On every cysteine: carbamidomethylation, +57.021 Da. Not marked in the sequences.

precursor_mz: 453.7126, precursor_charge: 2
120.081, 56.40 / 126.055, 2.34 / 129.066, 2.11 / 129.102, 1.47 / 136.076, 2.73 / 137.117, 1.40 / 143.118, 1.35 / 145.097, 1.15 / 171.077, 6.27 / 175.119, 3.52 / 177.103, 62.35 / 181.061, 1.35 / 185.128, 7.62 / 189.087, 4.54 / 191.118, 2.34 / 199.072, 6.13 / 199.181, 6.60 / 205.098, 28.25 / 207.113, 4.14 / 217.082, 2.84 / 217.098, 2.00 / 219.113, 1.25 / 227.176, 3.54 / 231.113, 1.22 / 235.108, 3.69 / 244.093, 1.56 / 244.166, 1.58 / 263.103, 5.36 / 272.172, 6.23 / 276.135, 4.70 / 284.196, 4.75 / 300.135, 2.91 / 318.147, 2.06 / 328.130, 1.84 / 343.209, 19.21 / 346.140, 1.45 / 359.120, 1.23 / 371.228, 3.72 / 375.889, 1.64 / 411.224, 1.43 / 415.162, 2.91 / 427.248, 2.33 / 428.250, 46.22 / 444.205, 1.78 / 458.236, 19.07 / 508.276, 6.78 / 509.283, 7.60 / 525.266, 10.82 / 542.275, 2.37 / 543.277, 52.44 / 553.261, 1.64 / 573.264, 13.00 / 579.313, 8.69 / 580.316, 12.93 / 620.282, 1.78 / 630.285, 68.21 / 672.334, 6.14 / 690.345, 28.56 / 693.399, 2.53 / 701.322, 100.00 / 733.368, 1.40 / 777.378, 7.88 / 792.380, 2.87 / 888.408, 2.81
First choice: ESFDGSVR[Label:13C(6)15N(4)] (prob. 0.99)
Modifications: a heavy SILAC label on R8 | Calculated monoisotopic mass: 905.4118 Da | Protein match: Nucleolin (NCL, P19338) | Protein positions: 590-597 | Protein's organism: Homo sapiens | Precursor neutral mass: 905.411 Da
Fragment ions: [(120.081, "immonium F"), (185.128, "y1"), (189.087, "a2"), (199.072, "b2-18"), (217.082, "b2"), (284.196, "y2"), (346.140, "b3-18"), (371.228, "y3"), (411.224, "y4-17"), (428.250, "y4"), (525.266, "y5-18"), (543.277, "y5"), (672.334, "y6-18"), (690.345, "y6"), (777.378, "y7")]

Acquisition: Species: Homo sapiens. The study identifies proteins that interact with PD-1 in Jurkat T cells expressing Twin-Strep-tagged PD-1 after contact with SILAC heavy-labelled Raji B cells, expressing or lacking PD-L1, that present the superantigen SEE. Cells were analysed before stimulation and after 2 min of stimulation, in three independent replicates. Recorded for this sample: strain: Jurkat T cells with heavy-labelled Raji B cells; material: PD-1-OST affinity-purified complexes from cell lysate; extract: Strep-Tactin affinity purification. Digestion was done with trypsin. The experiment used Orbitrap Fusion Lumos as its mass spectrometer. Fragment m/z values are singly charged equivalents where a charge could be assigned, and as recorded otherwise.